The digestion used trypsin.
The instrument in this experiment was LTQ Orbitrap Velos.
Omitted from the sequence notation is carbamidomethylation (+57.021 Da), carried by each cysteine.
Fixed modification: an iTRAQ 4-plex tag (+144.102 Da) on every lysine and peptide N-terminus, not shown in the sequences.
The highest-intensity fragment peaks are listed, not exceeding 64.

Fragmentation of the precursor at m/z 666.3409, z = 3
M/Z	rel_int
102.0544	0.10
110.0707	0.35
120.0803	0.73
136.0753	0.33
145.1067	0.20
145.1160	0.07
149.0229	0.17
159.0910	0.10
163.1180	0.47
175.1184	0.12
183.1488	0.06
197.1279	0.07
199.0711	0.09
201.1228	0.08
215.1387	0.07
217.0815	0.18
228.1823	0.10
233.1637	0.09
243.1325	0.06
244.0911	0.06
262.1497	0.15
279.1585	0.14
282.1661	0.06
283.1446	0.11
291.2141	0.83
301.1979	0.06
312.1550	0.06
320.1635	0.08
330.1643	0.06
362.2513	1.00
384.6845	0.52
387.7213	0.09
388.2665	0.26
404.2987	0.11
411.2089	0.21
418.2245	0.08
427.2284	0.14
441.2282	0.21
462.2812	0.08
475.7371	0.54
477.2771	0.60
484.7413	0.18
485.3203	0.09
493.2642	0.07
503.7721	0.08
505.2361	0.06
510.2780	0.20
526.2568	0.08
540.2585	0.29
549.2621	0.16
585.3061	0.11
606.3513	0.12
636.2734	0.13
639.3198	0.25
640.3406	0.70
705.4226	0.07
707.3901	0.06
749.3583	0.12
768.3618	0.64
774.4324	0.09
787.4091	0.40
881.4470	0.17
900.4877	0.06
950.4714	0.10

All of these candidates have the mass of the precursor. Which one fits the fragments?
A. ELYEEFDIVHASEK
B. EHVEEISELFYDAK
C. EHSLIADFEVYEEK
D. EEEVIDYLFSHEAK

Which one? B, EHVEEISELFYDAK.

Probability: 99%
Ions assigned: 102.0544 -> immonium E, 110.0707 -> immonium H, 120.0803 -> immonium F, 136.0753 -> immonium Y, 199.0711 -> internal SE-H2O, 201.1228 -> internal IS, 215.1387 -> internal EI-CO, 217.0815 -> internal SE, 243.1325 -> internal EI, 291.2141 -> y1, 312.1550 -> internal EIS-H2O, 320.1635 -> b4(2+), 330.1643 -> internal EIS, 362.2513 -> y2, 384.6845 -> b5(2+), 411.2089 -> b2, 441.2282 -> b6(2+), 475.7371 -> b7-H2O(2+), 477.2771 -> y3, 484.7413 -> b7(2+), 510.2780 -> b3, 540.2585 -> b8-H2O(2+), 549.2621 -> b8(2+), 639.3198 -> b4, 640.3406 -> y4, 768.3618 -> b5, 787.4091 -> y5, 881.4470 -> b6, 900.4877 -> y6, 950.4714 -> b7-H2O